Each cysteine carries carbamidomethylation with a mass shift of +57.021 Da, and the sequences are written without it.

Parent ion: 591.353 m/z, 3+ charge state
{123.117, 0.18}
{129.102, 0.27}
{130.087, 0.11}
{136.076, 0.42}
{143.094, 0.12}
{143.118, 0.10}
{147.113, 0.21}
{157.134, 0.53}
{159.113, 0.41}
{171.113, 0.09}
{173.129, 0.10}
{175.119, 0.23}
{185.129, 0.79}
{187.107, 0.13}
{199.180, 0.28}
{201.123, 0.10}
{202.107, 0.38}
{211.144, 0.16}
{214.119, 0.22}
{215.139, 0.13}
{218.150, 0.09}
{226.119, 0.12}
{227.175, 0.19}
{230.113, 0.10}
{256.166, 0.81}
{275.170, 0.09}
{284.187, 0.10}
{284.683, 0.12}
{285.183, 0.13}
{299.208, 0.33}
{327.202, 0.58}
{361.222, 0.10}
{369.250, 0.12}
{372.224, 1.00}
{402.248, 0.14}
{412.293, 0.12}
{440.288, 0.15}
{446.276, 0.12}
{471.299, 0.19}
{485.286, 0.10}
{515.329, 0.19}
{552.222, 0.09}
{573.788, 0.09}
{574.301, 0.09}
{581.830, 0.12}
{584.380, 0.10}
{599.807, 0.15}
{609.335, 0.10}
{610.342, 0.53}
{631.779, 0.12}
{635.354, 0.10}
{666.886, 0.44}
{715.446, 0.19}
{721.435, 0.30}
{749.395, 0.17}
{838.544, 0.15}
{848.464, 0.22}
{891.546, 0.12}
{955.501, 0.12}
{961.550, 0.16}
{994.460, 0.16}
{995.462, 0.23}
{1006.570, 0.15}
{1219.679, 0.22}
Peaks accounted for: 129.102 y1-18 | 130.087 y1-17 | 143.118 internal-LG-28 | 147.113 y1 | 157.134 a2 | 171.113 internal-LG | 185.129 b2 | 199.180 internal-IL-28 | 201.123 y2-17 | 214.119 internal-AAA | 218.150 y2 | 226.119 internal-PGA | 227.175 internal-IL | 256.166 b3 | 275.170 y3 | 299.208 a4 | 327.202 b4 | 361.222 y7^2 | 369.250 internal-AAIL | 372.224 y4 | 412.293 a5 | 440.288 b5 | 446.276 y9^2 | 471.299 y5 | 581.830 y12^2 | 584.380 y6 | 610.342 y13^2 | 666.886 y14^2 | 721.435 y7 | 891.546 y9 | 1006.570 y10 | 1219.679 y13
Top candidate: LAAAILGGVDGIHIVPGAK
Conf.: 99%
Chemical formula: C81H138N22O22
Monoisotopic mass: 1771.0356 Da
Bonds covered: 15 of 18
Source protein: rRNA 2'-O-methyltransferase fibrillarin (Esi_0055_0035, D7G473)

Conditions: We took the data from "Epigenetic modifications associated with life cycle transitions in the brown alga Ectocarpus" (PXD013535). Species: Ectocarpus siliculosus. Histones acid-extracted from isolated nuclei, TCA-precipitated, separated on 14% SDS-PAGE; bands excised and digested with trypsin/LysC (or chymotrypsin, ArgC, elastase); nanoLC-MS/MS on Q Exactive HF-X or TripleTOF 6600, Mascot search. Proteins were cut into peptides with trypsin. MS instrument: Q Exactive HF-X | fragmentation: HCD.